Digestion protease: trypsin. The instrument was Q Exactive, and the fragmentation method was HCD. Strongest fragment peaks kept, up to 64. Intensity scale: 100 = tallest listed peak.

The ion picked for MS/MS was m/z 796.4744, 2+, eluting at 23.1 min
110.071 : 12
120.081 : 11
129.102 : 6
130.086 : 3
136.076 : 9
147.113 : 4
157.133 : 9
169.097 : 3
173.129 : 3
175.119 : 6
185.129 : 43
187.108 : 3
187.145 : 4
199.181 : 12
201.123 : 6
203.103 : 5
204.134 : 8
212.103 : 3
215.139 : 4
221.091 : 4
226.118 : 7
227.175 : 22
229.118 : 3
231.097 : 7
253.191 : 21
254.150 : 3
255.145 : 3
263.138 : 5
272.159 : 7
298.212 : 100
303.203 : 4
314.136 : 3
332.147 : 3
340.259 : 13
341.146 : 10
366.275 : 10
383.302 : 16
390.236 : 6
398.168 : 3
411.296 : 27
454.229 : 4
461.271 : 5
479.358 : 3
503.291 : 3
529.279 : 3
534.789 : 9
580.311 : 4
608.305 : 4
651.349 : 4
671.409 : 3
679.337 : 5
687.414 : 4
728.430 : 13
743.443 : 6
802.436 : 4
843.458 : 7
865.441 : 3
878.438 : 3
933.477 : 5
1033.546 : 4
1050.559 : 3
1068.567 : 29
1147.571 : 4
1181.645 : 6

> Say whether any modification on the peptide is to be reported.
No, there is none to report.

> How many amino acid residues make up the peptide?
The peptide has 16 residues.

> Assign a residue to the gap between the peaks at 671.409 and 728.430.
A gap of 57.021 fits glycine (G), residue mass 57.021.

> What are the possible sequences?
IALLLPQDGPLASVGK
Confidence: very strong

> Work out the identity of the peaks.
b(3)	298.21
b(2)	185.13
y(11)	1068.57
b(4)	411.30
internal LL	227.18
a(4)	383.30
internal LLL	340.26
y(8)	728.43
internal LL-CO	199.18
internal PQD	341.15
a(2)	157.13
y(11)++	534.79
y(2)	204.13
internal PQ	226.12
y(9)	843.46
internal LAS	272.16
y(1)-H2O	129.10
y(4)	390.24
y(12)	1181.65
y(5)	461.27
y(1)	147.11
internal LPQD	454.23
y(3)	303.20
internal PQDGPL	608.31
y(7)	671.41
y(2)-NH3	187.11
y(1)-NH3	130.09
y(11)-H2O	1050.56
internal PQDG	398.17
internal LAS-H2O	254.15

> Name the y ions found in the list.
y1, y2, y3, y4, y5, y7, y8, y9, y11 and y12.